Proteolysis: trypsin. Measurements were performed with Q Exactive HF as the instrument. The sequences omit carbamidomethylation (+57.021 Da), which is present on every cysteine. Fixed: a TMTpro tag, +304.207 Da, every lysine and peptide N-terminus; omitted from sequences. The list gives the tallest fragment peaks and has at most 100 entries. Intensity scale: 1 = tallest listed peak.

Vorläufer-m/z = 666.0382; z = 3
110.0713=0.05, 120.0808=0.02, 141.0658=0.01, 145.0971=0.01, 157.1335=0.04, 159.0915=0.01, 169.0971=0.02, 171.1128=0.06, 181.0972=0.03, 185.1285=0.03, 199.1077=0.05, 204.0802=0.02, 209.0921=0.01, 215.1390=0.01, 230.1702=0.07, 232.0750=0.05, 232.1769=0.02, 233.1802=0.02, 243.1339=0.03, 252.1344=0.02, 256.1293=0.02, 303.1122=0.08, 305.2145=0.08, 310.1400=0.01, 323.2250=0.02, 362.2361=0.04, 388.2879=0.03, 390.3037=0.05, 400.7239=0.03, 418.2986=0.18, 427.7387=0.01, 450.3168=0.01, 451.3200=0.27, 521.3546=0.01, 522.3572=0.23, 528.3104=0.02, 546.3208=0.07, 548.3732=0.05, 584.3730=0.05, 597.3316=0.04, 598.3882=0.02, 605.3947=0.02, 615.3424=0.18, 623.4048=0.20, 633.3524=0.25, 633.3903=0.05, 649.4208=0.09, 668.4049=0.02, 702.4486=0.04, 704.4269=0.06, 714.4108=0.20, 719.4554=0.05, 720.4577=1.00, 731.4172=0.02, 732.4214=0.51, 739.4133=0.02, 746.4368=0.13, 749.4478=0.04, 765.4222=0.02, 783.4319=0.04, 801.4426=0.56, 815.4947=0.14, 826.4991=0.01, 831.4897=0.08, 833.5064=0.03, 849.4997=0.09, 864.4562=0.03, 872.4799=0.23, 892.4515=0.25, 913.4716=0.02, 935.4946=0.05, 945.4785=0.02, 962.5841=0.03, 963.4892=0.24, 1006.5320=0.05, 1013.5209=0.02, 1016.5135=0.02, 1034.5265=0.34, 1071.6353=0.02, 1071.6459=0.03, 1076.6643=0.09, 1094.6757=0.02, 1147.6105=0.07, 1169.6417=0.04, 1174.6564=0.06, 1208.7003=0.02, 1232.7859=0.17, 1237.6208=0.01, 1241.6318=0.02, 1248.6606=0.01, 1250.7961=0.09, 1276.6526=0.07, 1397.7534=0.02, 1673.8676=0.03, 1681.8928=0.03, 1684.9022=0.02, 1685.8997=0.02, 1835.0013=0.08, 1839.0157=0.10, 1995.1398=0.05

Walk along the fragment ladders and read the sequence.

The precursor has m/z 666.0382 and charge 3+, which gives a neutral mass of 1995.093 Da.

Take water plus a proton (19.018) as the start and read the y series from the C-terminus:
y1 451.3200: +432.3022 = K(+304.21)
y2 522.3572: +71.0372 = A
y3 623.4048: +101.0476 = T
y4 720.4577: +97.0529 = P
y5 849.4997: +129.0420 = E
y6 962.5841: +113.0844 = L/I
Taking the last y ion from MH+ leaves 1033.52 = an unassigned stretch

b ladder, starting at 1.007 for a proton, read from the N-terminus:
b1 362.2361: +361.2288 = G with the terminal +304.21
b3 546.3208: +184.0847 = a gap (could be P + S, in either order)
b4 633.3524: +87.0316 = S
b5 732.4214: +99.0690 = V
b6 892.4515: +160.0301 = C(+57.02)
b7 963.4892: +71.0377 = A
b8 1034.5265: +71.0373 = A
b9 1147.6105: +113.0840 = L/I
b10 1276.6526: +129.0421 = E

These steps get as far as G[184.0847]SVCAALEPTAK, leaving the gaps open. Leu and Ile weigh the same, so both are written L.

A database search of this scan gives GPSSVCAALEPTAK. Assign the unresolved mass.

184.0847: PS, 184.085 by calculation
Its calculated mass is 1995.096 Da, and the precursor gives 1995.093.

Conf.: confident, 99%
What each peak is:
157.1335 → int AL-28
171.1128 → int PT-28
181.0972 → int PT-18
185.1285 → int AL
199.1077 → int PT
204.0802 → int CA-28
215.1390 → int LE-28
232.0750 → int CA
243.1339 → int LE
303.1122 → int CAA
305.2145 → tag ion
362.2361 → b1
451.3200 → y1
522.3572 → y2
528.3104 → b3-18
546.3208 → b3
605.3947 → y3-18
615.3424 → b4-18
623.4048 → y3
633.3524 → b4
702.4486 → y4-18
704.4269 → a5
714.4108 → b5-18
720.4577 → y4
732.4214 → b5
831.4897 → y5-18
849.4997 → y5
864.4562 → a6
892.4515 → b6
935.4946 → a7
945.4785 → b7-18
962.5841 → y6
963.4892 → b7
1006.5320 → a8
1016.5135 → b8-18
1034.5265 → b8
1147.6105 → b9
1248.6606 → a10
1276.6526 → b10